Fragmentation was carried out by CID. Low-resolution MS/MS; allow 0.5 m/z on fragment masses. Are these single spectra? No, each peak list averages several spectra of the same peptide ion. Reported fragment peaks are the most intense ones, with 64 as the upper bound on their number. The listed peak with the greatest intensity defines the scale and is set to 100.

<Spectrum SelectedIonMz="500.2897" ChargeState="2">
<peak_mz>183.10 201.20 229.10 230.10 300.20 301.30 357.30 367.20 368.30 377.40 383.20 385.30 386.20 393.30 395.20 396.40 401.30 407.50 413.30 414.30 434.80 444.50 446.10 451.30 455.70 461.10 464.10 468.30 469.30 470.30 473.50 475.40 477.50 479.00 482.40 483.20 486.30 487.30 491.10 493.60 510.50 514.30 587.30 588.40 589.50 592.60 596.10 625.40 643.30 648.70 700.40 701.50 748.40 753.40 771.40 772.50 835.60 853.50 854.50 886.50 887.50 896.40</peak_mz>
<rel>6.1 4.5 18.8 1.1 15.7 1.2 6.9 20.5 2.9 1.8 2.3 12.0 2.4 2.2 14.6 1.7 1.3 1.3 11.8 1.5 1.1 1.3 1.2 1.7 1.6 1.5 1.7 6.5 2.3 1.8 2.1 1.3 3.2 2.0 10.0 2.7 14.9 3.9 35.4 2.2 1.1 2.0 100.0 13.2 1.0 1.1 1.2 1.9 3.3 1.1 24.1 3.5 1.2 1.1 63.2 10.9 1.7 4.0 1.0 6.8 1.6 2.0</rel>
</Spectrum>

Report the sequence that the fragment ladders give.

In neutral form, the 2+ precursor at m/z 500.2897 has a mass of 998.565 Da.

We read the y series from the C-terminus, starting from water plus a proton (19.018):
y? 357.30: +338.28 = a stretch of undetermined residues
y? 486.30: +129.00 = E
y? 587.30: +101.00 = T
y? 700.40: +113.10 = L/I
y? 771.40: +71.00 = A
y? 886.50: +115.10 = D
From the end of the y ladder to the whole peptide (MH+): 113.07 = L/I

Series: b; read from: N-terminus; start: a proton (1.007):
b2 229.10: +228.09 = a gap that may be D + L/I, or E + V, or M + P, or N + N (this step gives no order)
b3 300.20: +71.10 = A
b4 413.30: +113.10 = L/I
b6 643.30: +230.00 = a gap that may be D + D, or E + T, or M + V (this step gives no order)
b8 853.50: +210.20 = a gap that may be L/I + P (this step gives no order)
Spacing between the final b ion and MH+ minus water: 128.06 = K/Q

So far the sequence reads LDALTE<210.20>(K/Q), with masses in place of the unread parts. I and L are not distinguished.

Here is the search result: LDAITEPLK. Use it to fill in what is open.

210.20 = PL (calculated 210.137)
Peptide mass: 998.565 Da (calculated).

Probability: 99%
Peaks accounted for: a(2) (201.20); b(2) (229.10); b(3) (300.20); y(3) (357.30); a(4) (385.30); b(4)-H2O (395.20); b(4)-H2O isotope (396.40); b(4) (413.30); b(4) isotope (414.30); y(4)-H2O (468.30); y(4) (486.30); y(4) isotope (487.30); parent-H2O 2+ (491.10); y(5) (587.30); y(5) isotope (588.40); b(6) (643.30); y(6) (700.40); y(6) isotope (701.50); y(7) (771.40); y(7) isotope (772.50); b(8) (853.50); b(8) isotope (854.50); y(8) (886.50); y(8) isotope (887.50)